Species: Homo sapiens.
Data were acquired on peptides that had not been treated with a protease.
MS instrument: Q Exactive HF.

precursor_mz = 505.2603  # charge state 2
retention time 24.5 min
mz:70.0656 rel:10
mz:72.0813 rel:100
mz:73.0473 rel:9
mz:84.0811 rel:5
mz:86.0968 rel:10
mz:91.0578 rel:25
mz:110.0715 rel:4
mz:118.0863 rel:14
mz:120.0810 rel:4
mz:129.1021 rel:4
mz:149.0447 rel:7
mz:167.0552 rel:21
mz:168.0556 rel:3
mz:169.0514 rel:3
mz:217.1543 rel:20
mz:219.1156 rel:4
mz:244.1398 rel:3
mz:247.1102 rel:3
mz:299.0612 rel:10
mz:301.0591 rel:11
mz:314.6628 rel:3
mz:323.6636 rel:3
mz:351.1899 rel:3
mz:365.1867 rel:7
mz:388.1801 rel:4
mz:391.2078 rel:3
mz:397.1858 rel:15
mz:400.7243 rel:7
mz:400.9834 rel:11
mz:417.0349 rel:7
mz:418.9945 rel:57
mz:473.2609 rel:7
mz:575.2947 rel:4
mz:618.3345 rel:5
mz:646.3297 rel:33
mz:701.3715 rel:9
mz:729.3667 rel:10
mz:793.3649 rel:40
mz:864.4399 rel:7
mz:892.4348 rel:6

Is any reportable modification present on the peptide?
Yes, report oxidation on M7.

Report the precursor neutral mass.
The neutral mass is 1008.506 Da, from (m/z − 1.00728) × 2.

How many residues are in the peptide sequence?
9 amino acid residues.

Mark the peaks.
118.0863 y(1), 217.1543 y(2), 244.1398 b(2), 391.2078 b(3), 575.2947 b(5), 646.3297 b(6), 793.3649 b(7), 397.1858 b(7)++, 892.4348 b(8), 314.6628 b(6)-H2O++, 729.3667 b(7)-CH4SO, 388.1801 b(7)-H2O++, 618.3345 a(6), 864.4399 a(8), 473.2609 p-CH4SO++, 219.1156 internal M(ox)V-CO, 247.1102 internal M(ox)V, 70.0656 immonium P, 72.0813 immonium V, 120.0810 immonium F

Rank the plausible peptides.
SRFPSAM(ox)VV [very high]

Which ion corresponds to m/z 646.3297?
Ion b(6) is the peak at m/z 646.3297: the first 6 residues (SRFPSA), charge 1+.

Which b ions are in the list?
b2, b3, b5, b6, b7 and b8.

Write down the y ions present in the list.
y1 and y2.

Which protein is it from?
Hepatocyte nuclear factor 1-beta (HNF1B, P35680), residues 526 to 534.